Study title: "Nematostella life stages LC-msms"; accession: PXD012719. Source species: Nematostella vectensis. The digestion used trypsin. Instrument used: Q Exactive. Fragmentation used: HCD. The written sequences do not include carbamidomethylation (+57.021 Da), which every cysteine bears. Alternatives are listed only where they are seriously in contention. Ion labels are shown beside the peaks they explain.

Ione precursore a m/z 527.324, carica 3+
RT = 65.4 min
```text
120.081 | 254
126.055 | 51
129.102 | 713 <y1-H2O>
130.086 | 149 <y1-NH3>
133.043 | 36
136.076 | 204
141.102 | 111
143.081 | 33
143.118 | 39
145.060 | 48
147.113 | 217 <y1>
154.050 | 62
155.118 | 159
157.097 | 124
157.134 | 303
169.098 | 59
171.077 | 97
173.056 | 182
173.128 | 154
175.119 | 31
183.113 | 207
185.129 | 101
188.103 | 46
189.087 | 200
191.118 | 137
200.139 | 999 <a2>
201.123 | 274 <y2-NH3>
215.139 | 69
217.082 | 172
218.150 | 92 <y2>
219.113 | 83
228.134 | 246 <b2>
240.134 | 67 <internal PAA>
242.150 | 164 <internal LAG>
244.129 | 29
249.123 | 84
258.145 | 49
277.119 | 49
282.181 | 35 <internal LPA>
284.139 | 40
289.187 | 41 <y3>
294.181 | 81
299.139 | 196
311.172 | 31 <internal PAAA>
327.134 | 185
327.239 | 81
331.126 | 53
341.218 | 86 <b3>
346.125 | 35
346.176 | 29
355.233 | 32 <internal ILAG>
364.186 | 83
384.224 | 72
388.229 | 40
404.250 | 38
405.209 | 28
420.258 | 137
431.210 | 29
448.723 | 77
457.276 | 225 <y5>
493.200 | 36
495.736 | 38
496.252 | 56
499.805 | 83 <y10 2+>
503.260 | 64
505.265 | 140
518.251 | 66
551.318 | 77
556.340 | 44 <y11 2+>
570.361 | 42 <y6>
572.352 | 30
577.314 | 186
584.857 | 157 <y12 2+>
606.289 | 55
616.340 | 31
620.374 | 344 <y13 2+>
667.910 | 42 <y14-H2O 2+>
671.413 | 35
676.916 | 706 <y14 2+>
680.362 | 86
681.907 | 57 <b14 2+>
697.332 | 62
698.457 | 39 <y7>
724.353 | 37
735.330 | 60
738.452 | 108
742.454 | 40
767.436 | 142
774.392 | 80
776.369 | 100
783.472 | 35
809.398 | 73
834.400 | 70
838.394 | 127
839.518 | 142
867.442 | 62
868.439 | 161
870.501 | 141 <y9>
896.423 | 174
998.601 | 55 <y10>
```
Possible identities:
#1 NILAGLKGDKLPAAAK | 0.99
Monoisotopic mass: 1578.9457 Da
Explained intensity: 43%
Bonds covered: 12 of 15
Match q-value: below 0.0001
Organism: Nematostella vectensis